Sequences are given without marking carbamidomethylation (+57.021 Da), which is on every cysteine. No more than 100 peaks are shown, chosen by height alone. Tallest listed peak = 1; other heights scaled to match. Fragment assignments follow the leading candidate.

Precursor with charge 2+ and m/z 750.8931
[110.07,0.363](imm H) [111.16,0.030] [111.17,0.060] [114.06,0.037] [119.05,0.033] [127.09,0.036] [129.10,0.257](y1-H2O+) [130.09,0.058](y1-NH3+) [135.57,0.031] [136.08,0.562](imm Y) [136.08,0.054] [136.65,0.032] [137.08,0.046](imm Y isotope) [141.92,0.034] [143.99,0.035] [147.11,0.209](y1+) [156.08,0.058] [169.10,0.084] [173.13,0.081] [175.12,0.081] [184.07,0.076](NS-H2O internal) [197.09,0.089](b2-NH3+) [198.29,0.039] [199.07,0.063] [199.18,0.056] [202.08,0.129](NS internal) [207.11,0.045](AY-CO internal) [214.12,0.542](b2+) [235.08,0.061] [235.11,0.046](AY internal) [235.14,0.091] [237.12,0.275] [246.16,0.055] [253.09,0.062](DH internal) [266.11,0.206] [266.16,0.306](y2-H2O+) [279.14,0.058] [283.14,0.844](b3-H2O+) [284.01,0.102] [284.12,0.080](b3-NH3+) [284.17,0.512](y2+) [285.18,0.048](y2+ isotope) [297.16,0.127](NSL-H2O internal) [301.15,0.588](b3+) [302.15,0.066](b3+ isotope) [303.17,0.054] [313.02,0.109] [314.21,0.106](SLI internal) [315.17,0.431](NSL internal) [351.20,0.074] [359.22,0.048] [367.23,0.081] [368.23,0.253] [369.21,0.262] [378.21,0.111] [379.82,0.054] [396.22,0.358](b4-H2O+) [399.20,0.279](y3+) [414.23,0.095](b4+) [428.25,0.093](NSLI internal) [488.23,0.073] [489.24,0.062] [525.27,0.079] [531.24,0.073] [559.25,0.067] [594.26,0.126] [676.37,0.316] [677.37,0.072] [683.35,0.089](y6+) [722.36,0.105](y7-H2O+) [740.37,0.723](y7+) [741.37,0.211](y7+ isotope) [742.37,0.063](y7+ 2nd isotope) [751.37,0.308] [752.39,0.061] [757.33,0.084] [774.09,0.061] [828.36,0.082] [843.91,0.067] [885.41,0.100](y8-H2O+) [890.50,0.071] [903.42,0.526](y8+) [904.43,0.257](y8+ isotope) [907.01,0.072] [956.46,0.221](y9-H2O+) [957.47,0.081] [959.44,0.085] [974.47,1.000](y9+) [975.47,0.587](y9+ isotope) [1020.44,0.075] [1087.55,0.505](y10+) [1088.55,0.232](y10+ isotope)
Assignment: VNSLIAYGGNIDHK - 99%
Elemental formula: C66H105N19O21
Theoretical neutral mass: 1499.7732 Da
Precursor mass error: -1.1 ppm
Explained intensity: 70%
Backbone bonds with an ion: 10 of 13
Residues the ladder does not order: V1-N2, G9-I11

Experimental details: The sample was obtained from Homo sapiens. These are HCD spectra.